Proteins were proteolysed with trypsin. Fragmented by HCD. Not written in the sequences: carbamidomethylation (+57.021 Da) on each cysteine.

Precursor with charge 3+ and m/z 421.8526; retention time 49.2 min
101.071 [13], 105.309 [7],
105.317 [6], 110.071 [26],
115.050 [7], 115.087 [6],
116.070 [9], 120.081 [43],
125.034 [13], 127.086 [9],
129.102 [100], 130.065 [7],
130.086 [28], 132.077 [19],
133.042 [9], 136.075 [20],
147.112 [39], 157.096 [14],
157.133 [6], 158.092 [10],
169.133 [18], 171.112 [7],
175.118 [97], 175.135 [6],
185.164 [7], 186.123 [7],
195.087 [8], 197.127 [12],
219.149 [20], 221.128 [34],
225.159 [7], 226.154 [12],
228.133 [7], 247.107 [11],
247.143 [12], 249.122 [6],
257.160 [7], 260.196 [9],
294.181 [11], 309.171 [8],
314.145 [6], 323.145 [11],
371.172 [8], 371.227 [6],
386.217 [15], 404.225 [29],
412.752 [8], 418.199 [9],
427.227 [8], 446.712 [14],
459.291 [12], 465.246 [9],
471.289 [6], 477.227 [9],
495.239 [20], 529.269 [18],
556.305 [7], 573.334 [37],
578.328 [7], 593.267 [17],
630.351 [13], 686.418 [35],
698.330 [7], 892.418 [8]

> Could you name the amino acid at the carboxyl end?
Lysine (K)

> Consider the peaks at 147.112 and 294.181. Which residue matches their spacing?
A gap of 147.069 fits phenylalanine (F), residue mass 147.068.

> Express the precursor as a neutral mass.
1262.536 Da. Working: subtract the proton mass 1.00728 from the m/z, then multiply by 3.

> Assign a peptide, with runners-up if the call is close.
{"NCPGHCLMFK": 0.99}

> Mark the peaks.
{"129.102": "y1-H2O", "120.081": "imm(F)", "147.112": "y1", "130.086": "y1-NH3", "110.071": "imm(H)", "495.239": "y8^2", "446.712": "y7^2", "294.181": "y2", "133.042": "imm(C(cam))", "418.199": "y6^2", "892.418": "y7", "698.330": "y5"}

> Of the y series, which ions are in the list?
y1, y2, y5, y6, y7 and y8.

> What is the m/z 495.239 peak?
You are looking at y8^2 at m/z 495.239, which corresponds to the last 8 residues (PGHCLMFK), charge 2+.

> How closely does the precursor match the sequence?
The calculated m/z comes out at 421.8526, for an error of +0.1 ppm.

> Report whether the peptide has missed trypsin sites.
No, none.